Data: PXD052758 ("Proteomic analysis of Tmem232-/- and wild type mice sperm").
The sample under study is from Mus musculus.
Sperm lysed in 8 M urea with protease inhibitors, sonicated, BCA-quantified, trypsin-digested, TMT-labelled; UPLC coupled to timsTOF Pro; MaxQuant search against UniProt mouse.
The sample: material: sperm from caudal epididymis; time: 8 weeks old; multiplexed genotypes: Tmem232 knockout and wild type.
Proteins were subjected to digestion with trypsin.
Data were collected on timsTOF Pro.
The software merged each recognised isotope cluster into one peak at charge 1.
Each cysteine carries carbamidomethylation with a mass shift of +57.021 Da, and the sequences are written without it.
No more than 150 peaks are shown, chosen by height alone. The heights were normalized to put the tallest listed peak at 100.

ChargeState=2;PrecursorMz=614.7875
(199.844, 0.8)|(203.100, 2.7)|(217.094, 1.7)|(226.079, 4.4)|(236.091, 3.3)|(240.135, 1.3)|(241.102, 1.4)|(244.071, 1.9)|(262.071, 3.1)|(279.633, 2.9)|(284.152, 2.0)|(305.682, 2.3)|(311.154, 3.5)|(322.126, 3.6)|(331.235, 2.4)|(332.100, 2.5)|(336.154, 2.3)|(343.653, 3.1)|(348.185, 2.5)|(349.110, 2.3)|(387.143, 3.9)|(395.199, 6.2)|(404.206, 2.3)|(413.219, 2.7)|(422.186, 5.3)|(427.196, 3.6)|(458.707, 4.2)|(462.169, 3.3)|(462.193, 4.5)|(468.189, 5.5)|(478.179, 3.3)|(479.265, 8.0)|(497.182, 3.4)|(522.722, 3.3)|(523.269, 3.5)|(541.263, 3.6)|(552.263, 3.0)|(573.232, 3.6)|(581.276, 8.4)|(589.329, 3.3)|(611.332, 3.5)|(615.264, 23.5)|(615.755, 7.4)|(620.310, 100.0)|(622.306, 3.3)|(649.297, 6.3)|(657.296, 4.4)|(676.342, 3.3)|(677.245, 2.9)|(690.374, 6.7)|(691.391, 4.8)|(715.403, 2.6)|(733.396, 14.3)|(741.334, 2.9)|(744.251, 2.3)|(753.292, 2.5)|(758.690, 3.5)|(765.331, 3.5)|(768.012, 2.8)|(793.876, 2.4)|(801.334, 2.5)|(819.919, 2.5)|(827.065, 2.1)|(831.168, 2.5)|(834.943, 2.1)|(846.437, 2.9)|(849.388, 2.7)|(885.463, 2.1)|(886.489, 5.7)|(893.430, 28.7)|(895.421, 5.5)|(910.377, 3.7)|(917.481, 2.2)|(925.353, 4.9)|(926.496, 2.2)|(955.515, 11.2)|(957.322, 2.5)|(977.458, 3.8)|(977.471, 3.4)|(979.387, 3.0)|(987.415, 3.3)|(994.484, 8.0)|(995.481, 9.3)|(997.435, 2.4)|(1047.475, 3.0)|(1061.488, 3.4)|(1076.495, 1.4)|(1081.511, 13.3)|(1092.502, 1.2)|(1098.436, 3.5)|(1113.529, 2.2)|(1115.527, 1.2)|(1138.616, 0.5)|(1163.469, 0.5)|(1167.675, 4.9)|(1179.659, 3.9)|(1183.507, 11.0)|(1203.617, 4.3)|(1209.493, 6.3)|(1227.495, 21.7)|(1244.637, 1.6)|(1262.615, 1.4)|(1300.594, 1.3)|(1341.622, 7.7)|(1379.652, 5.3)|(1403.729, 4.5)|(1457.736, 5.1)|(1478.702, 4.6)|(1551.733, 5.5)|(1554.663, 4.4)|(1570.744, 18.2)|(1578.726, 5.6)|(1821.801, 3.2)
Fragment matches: y3 +GYR (395.20) | y4 +Q (523.27) | y5 +P (620.31) | y6 +I (733.40) | y7 +C (893.43) | y8 +T (994.48) | y9 +S (1081.51) | y9^2 (541.26) | b3 +FST (336.15) | y8-NH3 (977.46) | b2-H2O (217.09) | b4-H2O (478.18) | y8 M+1 (995.48)
Best hit: FSTCIPQGYR
Chance of being right: 0.99
Next best: none in contention
Theoretical neutral mass: 1227.5706 Da; Precursor mass error: -8.3 ppm; Bond coverage: 7 of 9; From protein: Sperm-associated antigen 8 (Spag8, Q3V0Q6); Taxon: Mus musculus; Measured neutral mass: 1227.560 Da